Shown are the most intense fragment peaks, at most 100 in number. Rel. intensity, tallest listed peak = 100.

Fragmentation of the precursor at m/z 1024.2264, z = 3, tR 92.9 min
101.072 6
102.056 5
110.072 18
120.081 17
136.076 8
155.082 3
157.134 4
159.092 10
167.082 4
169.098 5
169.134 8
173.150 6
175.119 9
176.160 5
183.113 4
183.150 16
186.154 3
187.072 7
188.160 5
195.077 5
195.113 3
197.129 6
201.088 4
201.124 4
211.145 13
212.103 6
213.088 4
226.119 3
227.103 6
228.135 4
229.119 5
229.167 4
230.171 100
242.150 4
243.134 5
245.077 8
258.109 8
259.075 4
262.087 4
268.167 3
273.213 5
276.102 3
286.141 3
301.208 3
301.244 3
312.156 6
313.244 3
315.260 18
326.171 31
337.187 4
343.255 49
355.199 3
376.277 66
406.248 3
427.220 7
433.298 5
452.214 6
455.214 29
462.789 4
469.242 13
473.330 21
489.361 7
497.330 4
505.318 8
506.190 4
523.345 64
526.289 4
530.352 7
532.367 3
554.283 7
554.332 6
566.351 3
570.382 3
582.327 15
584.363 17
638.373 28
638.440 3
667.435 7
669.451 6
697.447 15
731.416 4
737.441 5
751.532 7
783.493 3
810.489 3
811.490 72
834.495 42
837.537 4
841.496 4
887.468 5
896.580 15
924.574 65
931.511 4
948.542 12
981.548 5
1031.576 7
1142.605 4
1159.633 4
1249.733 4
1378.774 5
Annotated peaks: 376.277: y1+; 523.345: y2+; 638.373: y3+; 737.441: y4+; 834.495: y5+; 948.542: y6+; 343.255: b1+; 497.330: b3+; 584.363: b4+; 697.447: b5+; 811.490: b6+; 924.574: b7+; 1249.733: b10+; 1378.774: b11+; 931.511: y6-NH3+; 1031.576: y7-CH4SO+; 1159.633: y8-CH4SO+; 566.351: b4-H2O+; 315.260: a1+; 669.451: a5+; 783.493: a6+; 896.580: a7+; 155.082: PG internal; 169.134: PV-CO internal; 183.113: SI-H2O internal; 183.150: IP-CO internal; 187.072: GE internal; 197.129: PV internal; 201.088: EA internal; 201.124: SI internal; 211.145: IP internal; 212.103: NP internal; 228.135: IN internal; 229.119: LD internal; 242.150: LQ internal; 245.077: DE internal; 258.109: GEA internal; 262.087: M(+15.99)N internal; 276.102: QM(+15.99) internal; 286.141: EVG internal; 312.156: PVD internal; 326.171: PLD internal; 355.199: PGSI internal; 455.214: PLDE internal; 469.242: PGSIN internal; 554.283: PLDEV internal; 582.327: PGSINI internal; 101.072: Imm-Q; 102.056: Imm-E; 120.081: Imm-F; 230.171: whole tag
Rank 1: (+229.16)-IPGSINIPLDEVGEALQM(+15.99)NPVDFK(+229.16), probability 0.99
Modifications: a TMT 6/10/11-plex tag on the N-terminus, oxidation on M18 and a TMT 6/10/11-plex tag on K24; Molecular formula: C132[13C]8H226N30[15N]2O42S; Intensity explained: 76%; Cleavages seen: 14 of 23; Organism: Mus musculus; Precursor neutral mass: 3069.657 Da

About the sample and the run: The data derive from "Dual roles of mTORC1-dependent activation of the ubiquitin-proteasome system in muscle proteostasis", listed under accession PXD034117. The sample material stems from Mus musculus. Recorded for this sample: material: skeletal muscle. Protease for the digest: trypsin. The peptides were measured on Q Exactive HF.